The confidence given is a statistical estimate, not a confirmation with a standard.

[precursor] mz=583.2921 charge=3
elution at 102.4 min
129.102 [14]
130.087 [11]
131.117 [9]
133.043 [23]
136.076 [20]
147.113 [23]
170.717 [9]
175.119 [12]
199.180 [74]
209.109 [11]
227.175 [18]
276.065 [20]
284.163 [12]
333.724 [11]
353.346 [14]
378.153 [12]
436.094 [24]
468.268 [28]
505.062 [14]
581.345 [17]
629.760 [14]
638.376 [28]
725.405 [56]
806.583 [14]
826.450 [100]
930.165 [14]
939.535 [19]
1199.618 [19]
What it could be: {"ILC[+57.0215]DC[+57.0215]FLTSGLGHVR": "confident"}
Molecular formula: C75H122N22O22S2
Calculated mass: 1746.8545 Da
Precursor mass error: -0.0 ppm
Intensity explained: 65%
Cleavages seen: 8 of 14
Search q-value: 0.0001
From protein: Pseudaminic acid cytidylyltransferase and UDP-2,4-diacetamido-2,4,6-trideoxy-beta-L-altropyranose hydrolase (HP_0326, O25093)
Protein's organism: Helicobacter pylori
Ion assignments:
y1	175.119
y4	468.268
y5	581.345
y6	638.376
y7	725.405
y8	826.450
y9	939.535
b2	227.175
a2	199.180
int C[+57.0215]D	276.065
int C[+57.0215]DC[+57.0215]	436.094
immonium C(cam)	133.043

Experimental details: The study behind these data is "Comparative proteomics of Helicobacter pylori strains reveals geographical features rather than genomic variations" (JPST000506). The digestion used trypsin.